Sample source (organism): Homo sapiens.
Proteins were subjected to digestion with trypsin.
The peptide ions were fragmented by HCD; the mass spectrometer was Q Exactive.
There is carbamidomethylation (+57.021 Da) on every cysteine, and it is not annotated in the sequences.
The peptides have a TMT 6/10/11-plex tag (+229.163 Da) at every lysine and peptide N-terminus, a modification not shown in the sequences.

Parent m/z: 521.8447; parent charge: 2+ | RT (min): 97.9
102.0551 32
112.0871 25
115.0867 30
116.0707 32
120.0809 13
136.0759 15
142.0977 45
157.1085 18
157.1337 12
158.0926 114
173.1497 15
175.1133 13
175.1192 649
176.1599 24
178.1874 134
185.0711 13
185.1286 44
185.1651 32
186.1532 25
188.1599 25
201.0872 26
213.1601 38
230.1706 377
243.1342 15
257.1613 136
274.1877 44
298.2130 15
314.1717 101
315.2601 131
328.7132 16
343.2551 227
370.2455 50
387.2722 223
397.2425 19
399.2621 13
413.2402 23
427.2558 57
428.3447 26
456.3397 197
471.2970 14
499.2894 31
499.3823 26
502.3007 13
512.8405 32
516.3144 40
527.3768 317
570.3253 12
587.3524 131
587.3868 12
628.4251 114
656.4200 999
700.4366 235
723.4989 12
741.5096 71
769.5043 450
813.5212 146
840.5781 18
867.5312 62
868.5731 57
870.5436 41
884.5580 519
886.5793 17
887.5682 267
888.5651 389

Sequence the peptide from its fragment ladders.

The precursor m/z of 521.8447 at charge 2+ translates to a neutral mass of 1041.675 Da.

For the y series, read from the C-terminus and start from water plus a proton (19.018):
y1 175.1192: +156.1014 = R
y2 274.1877: +99.0685 = V
y3 387.2722: +113.0845 = L/I
y4 516.3144: +129.0422 = E
y5 587.3524: +71.0380 = A
y6 700.4366: +113.0842 = L/I
The whole peptide (MH+) lies 342.25 above the last y ion, matching L/I with the terminal +229.16

Stepping through the b ions from the N-terminus, beginning from a proton (1.007):
b1 343.2551: +342.2478 = L/I with the terminal +229.16
b2 456.3397: +113.0846 = L/I
b3 527.3768: +71.0371 = A
b4 656.4200: +129.0432 = E
b5 769.5043: +113.0843 = L/I
b6 868.5731: +99.0688 = V
Between the last b ion and the whole peptide (MH+ - H2O): 156.10 = R

It matches LLAELVR, which is 1041.675 Da by calculation. Caveat: nothing in these steps tells L from I.

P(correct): 99%
Peak annotations:
m/z 102.0551: imm E
m/z 112.0871: imm R-NH3
m/z 157.1085: y_1-H2O
m/z 157.1337: LA-CO internal
m/z 158.0926: y_1-NH3
m/z 175.1192: y_1
m/z 185.1286: LA internal
m/z 185.1651: LV-CO internal
m/z 201.0872: AE internal
m/z 213.1601: LV internal
m/z 230.1706: tag ion
m/z 243.1342: EL internal
m/z 257.1613: y_2-NH3
m/z 274.1877: y_2
m/z 314.1717: LAE internal
m/z 315.2601: a_1
m/z 343.2551: b_1
m/z 370.2455: y_3-NH3
m/z 387.2722: y_3
m/z 413.2402: AELV internal
m/z 427.2558: LAEL internal
m/z 428.3447: a_2
m/z 456.3397: b_2
m/z 499.2894: y_4-NH3
m/z 499.3823: a_3
m/z 512.8405: prec-H2O++
m/z 516.3144: y_4
m/z 527.3768: b_3
m/z 570.3253: y_5-NH3
m/z 587.3524: y_5
m/z 628.4251: a_4
m/z 656.4200: b_4
m/z 700.4366: y_6
m/z 741.5096: a_5
m/z 769.5043: b_5
m/z 840.5781: a_6
m/z 868.5731: b_6